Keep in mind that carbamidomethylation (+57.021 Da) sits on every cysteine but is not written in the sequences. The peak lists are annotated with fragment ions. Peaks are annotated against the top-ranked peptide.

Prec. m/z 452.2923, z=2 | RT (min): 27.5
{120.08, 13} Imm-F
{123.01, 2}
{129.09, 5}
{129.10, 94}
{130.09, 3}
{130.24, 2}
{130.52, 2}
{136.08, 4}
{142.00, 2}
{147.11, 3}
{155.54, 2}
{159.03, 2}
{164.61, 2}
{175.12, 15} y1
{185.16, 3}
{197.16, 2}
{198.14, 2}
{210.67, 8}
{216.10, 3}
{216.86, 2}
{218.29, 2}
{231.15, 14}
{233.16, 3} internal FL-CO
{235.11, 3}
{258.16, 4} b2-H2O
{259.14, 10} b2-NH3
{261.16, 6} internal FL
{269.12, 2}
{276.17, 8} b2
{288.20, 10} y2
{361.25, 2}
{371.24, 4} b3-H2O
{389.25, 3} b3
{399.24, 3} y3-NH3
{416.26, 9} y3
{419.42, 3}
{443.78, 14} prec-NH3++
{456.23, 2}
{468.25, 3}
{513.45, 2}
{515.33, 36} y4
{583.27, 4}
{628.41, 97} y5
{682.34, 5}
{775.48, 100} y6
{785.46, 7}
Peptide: KFLVQLR
Certainty: 0.99
Alternatives: none in contention
Elemental formula: C43H74N12O9; Monoisotopic mass: 902.5702 Da; Precursor error: -0.1 ppm; Intensity explained: 63%; Bonds covered: 6 of 6; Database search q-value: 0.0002; Protein's organism: Arabidopsis thaliana; Neutral mass: 902.570 Da

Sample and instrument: The biological material was derived from Arabidopsis thaliana. The sample: strain: Col-0; genotype: wild type; material: thylakoid stroma lamellae fraction. The peptides come from proteins digested with trypsin. Instrument and fragmentation method: Q Exactive, HCD.